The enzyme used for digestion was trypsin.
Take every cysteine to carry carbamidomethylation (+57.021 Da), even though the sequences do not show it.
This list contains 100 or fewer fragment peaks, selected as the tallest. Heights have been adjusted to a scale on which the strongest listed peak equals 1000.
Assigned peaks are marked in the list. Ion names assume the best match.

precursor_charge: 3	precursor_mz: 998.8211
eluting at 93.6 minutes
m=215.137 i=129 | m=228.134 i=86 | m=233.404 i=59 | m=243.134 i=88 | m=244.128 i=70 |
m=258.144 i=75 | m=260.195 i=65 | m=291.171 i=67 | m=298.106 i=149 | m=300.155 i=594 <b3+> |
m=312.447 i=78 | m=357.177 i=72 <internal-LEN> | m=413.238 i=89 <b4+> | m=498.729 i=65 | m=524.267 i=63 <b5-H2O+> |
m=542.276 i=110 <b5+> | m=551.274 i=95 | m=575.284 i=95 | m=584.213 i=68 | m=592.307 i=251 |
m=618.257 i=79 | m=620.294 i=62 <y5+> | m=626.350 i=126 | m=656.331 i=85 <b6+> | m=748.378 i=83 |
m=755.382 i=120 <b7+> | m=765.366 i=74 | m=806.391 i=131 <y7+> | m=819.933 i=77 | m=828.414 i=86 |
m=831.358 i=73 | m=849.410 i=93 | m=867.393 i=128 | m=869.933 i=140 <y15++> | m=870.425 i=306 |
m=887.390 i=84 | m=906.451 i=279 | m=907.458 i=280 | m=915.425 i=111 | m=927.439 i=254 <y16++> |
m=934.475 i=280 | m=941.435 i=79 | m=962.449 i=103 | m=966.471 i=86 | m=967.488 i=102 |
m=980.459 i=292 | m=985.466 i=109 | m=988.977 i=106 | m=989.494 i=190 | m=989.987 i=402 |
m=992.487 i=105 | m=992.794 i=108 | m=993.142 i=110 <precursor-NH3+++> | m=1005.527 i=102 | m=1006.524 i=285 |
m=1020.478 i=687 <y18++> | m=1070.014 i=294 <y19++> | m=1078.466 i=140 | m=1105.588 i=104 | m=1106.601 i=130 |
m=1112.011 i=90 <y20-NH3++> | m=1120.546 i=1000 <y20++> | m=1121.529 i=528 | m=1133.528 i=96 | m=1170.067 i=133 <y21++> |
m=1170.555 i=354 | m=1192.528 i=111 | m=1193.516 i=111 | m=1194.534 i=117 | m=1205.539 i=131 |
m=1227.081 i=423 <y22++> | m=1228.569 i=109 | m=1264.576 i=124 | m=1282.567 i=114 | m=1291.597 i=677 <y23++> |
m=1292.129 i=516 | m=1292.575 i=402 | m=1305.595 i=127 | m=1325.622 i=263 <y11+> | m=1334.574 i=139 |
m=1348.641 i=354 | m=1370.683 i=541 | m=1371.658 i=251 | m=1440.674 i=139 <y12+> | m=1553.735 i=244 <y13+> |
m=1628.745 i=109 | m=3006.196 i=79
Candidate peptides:
1) DALLENVTVADDGKIDFEDKSVTENTR (0.99)
Formula: C126H204N34O50
Calculated mass: 2993.4466 Da
Precursor mass error: -1.7 ppm
Explained intensity: 36%
Backbone bonds with an ion: 14 of 26
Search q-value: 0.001
Stretches of unproven order: D1-L3, A10-D11, G13-K14, F17-K20, S21-V22, T23-R27